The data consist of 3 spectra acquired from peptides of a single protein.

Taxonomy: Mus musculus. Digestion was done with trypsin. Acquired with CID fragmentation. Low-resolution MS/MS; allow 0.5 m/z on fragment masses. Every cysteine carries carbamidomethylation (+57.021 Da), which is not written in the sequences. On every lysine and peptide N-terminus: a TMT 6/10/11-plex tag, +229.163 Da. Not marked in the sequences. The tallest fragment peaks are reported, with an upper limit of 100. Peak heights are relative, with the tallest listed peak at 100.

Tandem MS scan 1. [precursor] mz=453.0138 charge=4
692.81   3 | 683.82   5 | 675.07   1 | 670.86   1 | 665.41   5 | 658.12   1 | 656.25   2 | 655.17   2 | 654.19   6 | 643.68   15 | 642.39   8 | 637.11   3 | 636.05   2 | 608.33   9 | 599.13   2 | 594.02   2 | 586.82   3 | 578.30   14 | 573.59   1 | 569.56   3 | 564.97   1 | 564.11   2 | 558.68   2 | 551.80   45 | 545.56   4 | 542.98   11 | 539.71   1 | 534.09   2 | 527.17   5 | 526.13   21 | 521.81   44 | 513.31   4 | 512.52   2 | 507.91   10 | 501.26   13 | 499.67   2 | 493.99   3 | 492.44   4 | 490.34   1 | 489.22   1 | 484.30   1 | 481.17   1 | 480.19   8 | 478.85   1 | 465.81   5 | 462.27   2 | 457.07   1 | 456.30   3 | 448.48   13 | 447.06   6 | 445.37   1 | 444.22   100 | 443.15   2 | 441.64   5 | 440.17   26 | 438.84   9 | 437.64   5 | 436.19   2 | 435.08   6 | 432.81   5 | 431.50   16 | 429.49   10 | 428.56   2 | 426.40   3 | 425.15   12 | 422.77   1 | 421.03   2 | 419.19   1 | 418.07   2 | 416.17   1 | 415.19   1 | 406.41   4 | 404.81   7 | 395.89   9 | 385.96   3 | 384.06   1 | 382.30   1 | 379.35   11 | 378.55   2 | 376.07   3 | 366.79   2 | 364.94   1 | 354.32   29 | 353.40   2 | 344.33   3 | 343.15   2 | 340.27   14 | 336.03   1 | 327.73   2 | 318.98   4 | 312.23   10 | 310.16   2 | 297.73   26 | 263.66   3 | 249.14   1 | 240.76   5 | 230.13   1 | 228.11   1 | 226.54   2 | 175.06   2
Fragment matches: {"y1 +R": 175.06, "y2 +H": 312.23, "y3 +L": 425.15, "y4 +T": 526.13, "y5 +Q": 654.19, "y7^2+ +YL": 465.81, "y8^2+ +A": 501.26, "y9^2+ +T": 551.80, "y10^2+ +L": 608.33, "y11^2+ +N": 665.41, "y11^3+": 444.22, "b1 +I": 343.15, "b2 +H": 480.19, "b3^2+ +N": 297.73, "b4^2+ +L": 354.32, "b6^2+ +TA": 440.17, "b7^2+ +Y": 521.81, "b8^2+ +L": 578.30, "prec-H2O^4+": 448.48, "b2 M+1": 481.17, "y4 M+1": 527.17, "y5 M+1": 655.17}
Rank 1: IHNLTAYLQTLHR
Match confidence: 0.99
Runners-up: -

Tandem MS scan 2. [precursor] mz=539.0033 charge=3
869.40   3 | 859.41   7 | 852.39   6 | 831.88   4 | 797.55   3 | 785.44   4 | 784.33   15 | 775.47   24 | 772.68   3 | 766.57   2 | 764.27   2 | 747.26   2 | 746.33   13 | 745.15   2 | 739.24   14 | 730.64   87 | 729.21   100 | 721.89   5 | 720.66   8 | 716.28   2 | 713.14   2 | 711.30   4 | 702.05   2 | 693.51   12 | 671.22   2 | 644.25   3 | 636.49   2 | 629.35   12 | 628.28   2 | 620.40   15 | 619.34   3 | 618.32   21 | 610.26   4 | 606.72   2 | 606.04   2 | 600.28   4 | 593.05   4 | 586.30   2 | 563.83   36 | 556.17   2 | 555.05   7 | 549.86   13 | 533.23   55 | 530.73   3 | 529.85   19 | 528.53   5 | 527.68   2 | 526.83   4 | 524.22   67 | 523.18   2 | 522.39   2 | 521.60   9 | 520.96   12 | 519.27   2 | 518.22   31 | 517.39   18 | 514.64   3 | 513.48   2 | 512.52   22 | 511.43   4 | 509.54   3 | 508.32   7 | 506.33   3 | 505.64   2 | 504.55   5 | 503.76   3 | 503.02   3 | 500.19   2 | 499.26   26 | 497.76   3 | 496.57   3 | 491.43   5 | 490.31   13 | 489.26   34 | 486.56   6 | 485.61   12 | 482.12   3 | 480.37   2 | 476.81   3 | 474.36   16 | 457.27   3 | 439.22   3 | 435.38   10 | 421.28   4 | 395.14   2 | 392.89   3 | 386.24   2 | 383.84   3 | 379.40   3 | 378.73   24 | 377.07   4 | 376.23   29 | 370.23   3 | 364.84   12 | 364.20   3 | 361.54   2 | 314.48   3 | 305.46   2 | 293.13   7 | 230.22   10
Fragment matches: {"y1 +K": 376.23, "y2 +L": 489.26, "y3 +E": 618.32, "y4 +Q": 746.33, "y5 +I": 859.41, "b4^2+": 378.73, "b5 +I": 869.40, "b5^2+": 435.38, "b7^2+ +QE": 563.83, "b8^2+ +L": 620.40, "y3-H2O": 600.28, "y4-H2O^2+": 364.84, "y7-H2O^2+": 549.86, "b2 or b6^2+": 499.26, "prec-H2O^3+": 533.23, "y1 M+1": 377.07, "y2 M+1": 490.31, "y3 M+1": 619.34, "y4 M+1": 747.26}
Rank 1: IRQEIQELK
Match confidence: 0.99
Runners-up: -

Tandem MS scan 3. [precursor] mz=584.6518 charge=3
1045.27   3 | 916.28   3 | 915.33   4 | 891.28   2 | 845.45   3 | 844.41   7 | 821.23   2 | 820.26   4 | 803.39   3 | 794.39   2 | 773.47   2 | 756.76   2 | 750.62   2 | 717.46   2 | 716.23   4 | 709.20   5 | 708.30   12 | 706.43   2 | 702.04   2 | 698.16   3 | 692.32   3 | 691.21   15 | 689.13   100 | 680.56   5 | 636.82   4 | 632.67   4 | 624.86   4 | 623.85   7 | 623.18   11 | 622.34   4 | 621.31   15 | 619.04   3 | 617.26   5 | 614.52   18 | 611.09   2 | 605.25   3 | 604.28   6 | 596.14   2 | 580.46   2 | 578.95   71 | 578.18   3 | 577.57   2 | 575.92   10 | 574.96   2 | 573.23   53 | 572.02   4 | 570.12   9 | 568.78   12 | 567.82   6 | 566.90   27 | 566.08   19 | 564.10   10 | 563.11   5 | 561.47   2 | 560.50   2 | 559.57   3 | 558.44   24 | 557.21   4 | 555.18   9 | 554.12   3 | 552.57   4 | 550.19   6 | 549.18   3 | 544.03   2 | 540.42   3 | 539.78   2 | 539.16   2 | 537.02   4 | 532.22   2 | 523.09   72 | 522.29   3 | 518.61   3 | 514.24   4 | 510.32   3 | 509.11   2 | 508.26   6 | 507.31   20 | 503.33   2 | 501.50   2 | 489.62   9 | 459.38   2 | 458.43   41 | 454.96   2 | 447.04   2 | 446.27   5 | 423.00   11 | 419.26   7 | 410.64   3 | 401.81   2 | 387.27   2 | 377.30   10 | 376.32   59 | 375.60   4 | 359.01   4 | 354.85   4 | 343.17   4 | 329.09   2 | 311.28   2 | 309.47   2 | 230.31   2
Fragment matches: {"y1 +K": 376.32, "y2 +M": 507.31, "y3 +N": 621.31, "y4 +S": 708.30, "y5^2+ +E": 419.26, "b1 +L": 343.17, "b5": 844.41, "b5^2+": 423.00, "b6^2+ +A": 458.43, "b7^2+ +E": 523.09, "b8^2+ +S": 566.08, "b9^2+ +N": 623.18, "b10^2+ +M": 689.13, "y3-NH3": 604.28, "b9-H2O^2+": 614.52, "prec-H2O^3+": 578.95, "y1 M+1": 377.30, "y2 M+1": 508.26, "y3 M+1": 622.34, "y4 M+1": 709.20, "b5 M+1": 845.45}
Rank 1: LPFEQAESNMK
Match confidence: 0.99
Runners-up: -

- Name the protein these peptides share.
  Vacuolar protein sorting-associated protein 11 homolog (Vps11, Q91W86).

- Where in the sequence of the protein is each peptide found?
  IHNLTAYLQTLHR (433-445), LPFEQAESNMK (536-546), IRQEIQELK (803-811).

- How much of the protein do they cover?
  The sequence coverage is 33 of 941 residues, equal to 4%.